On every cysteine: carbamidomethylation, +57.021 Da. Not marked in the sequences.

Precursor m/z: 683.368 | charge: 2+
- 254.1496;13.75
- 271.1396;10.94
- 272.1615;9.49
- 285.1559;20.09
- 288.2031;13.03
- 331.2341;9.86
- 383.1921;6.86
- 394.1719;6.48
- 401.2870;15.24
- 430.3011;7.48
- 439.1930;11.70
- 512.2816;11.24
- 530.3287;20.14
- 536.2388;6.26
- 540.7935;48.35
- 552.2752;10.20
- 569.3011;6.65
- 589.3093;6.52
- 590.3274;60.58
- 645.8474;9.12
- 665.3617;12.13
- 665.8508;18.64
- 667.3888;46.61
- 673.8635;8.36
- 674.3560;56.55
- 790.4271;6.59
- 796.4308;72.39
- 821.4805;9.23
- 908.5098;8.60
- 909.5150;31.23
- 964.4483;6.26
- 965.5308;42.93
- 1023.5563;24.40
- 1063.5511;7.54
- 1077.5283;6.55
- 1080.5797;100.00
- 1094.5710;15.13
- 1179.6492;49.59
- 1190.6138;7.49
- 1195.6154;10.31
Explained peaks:
y3+ +IAK 331.2341
y4+ +V 430.3011
y7+ +YEV 821.4805
y8+ +S 908.5098
y9+ +G 965.5308
y10+ +E 1094.5710
y11+ +T 1195.6154
b3+ +GLT 272.1615
y10-NH3+ 1077.5283
y11-H2O++ 589.3093
y12-H2O++ 645.8474
b3-H2O+ 254.1496
b4-H2O+ 383.1921
parent-H2O++ 674.3560
Best match: GLTEGSYEVVIAK (99%)
Modified residues: none; Molecular formula: C61H100N14O21; Monoisotopic mass: 1364.7187 Da; Intensity explained: 25%; Cleavages seen: 7 of 12; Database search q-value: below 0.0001; Source protein: Lipoxygenase family protein (MXAN_1744, Q1DBH9)

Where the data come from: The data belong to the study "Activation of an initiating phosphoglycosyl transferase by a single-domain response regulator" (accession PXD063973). The biological source of the sample is Myxococcus xanthus DK 1622. Sample details: strain: DK1622 background; material: cells. Protease used: trypsin. How were the spectra acquired? On Orbitrap Exploris 480, using HCD.